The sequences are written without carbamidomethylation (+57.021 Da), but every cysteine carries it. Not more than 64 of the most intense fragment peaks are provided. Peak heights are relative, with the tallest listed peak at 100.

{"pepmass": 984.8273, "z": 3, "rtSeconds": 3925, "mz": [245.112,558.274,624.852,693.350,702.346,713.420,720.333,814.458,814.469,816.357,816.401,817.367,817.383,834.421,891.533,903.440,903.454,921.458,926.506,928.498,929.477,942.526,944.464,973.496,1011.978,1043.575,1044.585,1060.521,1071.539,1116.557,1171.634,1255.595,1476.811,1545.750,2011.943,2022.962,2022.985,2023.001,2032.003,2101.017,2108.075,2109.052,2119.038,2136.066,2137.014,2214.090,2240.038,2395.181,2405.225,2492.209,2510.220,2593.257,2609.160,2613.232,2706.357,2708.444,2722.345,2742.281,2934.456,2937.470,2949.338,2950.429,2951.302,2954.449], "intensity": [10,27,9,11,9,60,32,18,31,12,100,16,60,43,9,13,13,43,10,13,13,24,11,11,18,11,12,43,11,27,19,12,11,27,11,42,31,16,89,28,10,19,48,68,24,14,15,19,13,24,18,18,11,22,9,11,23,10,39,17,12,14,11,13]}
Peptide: DILTDYLSPEFIQDMQTQTPEQIVK
Confidence: 99%
Chemical formula: C131H206N30O45S | Precursor error: +4.3 ppm | Bonds covered: 12 of 24 | Protein: MACPF domain-containing protein (D1632_02700, A0A3M7LDU7) | Organism: Chryseobacterium nematophagum | Order taken from the database: D1-T4, P9-E10, F11-I12, Q13-M15, P20-K25
Fragment ions: b7-H2O = 816.40, y17 = 2032.00, y6 = 713.42, y18 = 2119.04, b8 = 921.46, b7 = 834.42, y7 = 814.47, y18-H2O = 2101.02, y19++ = 1116.56, y13 = 1545.75, b5 = 558.27, y8 = 942.53, y21-H2O = 2492.21, y20 = 2395.18, y10 = 1171.63, y22-H2O = 2593.26, y21 = 2510.22, b19 = 2240.04, y19-H2O = 2214.09, b8-H2O = 903.44, y15++ = 903.45, y21++ = 1255.60, y9 iso1 = 1044.59, y9 = 1043.58, y23-H2O = 2706.36

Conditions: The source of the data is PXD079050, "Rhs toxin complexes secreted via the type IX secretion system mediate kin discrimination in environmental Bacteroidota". The origin of the sample is Chryseobacterium nematophagum. The sample: material: culture supernatant (secreted proteins); genotype: wild type; time: overnight culture; extract: TCA precipitation. enzyme=trypsin. What were the spectra measured on? timsTOF HT.